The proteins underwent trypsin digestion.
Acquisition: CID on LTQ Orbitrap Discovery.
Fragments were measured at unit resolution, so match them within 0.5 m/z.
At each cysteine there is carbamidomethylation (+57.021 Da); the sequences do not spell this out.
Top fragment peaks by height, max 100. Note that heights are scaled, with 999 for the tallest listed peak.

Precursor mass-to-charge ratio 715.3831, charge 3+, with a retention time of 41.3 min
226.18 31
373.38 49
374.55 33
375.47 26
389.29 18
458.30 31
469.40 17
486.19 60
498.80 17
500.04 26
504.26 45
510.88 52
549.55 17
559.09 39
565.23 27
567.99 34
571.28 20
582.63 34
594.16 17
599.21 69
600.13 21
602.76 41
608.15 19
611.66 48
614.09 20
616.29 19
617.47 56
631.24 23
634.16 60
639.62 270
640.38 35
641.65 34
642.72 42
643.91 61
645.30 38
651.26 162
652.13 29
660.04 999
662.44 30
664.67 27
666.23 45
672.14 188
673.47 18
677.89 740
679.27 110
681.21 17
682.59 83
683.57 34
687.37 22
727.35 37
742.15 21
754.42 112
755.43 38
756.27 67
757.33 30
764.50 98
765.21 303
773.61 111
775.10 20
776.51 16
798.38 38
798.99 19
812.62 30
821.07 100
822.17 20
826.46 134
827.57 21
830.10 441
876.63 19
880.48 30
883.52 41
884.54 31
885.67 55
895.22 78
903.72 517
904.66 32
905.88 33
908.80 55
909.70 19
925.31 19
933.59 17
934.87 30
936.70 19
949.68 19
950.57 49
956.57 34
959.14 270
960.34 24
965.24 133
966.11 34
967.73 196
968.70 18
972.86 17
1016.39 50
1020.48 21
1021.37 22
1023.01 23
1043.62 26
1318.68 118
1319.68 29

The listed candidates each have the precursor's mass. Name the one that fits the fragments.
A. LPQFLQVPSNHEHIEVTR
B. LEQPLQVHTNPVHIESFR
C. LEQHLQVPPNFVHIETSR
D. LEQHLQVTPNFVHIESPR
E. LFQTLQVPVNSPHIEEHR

Choice A (LPQFLQVPSNHEHIEVTR).

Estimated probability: 99%
Marked peaks:
660.04 y11^2
677.89 y17^3
903.72 y15^2
830.10 y14^2
967.73 y16^2
826.46 b7
1318.68 y11
754.42 y6
773.61 y13^2
821.07 b14^2 or y14-18^2
764.50 b13^2 or y13-18^2
617.47 y5
885.67 b15^2
504.26 y4
883.52 y7
755.43 y6+i
727.35 b6
567.99 y9^2
1319.68 y11+i
1020.48 y8
827.57 b7+i